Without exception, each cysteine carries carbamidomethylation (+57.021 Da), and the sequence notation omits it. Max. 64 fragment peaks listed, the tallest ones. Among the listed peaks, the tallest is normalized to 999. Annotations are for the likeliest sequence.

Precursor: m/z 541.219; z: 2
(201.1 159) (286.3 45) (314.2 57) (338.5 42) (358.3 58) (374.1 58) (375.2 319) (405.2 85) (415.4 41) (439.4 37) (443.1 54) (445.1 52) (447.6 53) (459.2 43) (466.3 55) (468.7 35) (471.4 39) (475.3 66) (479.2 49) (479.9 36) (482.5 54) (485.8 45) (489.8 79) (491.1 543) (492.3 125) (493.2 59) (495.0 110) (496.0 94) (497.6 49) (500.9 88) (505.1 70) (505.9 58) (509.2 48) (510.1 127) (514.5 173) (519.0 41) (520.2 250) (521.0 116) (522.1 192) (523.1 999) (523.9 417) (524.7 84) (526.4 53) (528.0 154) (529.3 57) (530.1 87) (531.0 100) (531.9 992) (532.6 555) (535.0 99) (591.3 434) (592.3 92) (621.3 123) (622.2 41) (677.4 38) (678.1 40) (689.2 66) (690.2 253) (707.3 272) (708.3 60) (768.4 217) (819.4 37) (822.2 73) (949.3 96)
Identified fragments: y3 375.2, y5 591.3, y6 690.2, b4 491.1, b6 707.3, b8 949.3, b3-H2O 374.1, b6-H2O 689.2, precursor-H2O++ 531.9, b4 iso1 492.3, y5 iso1 592.3, b6 iso1 708.3
Sequence: EMMVSENQN
Reliability: 0.98
Mods: none; Explained intensity: 36%; Cleavages seen: 4 of 8; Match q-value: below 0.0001

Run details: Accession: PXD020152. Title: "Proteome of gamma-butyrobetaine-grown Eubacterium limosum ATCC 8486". Sample from Eubacterium limosum. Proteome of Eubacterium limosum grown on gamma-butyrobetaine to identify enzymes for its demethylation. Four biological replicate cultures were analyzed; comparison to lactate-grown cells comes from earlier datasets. The sample: strain: ATCC 8486; genome: CP019962.1; material: cells; treatment: gamma-butyrobetaine as growth substrate; dose: 50 mM; medium: defined anaerobic low salt medium. Protease: trypsin. Spectra were acquired on Orbitrap Fusion. MS2 resolution: low (0.5 m/z tolerance).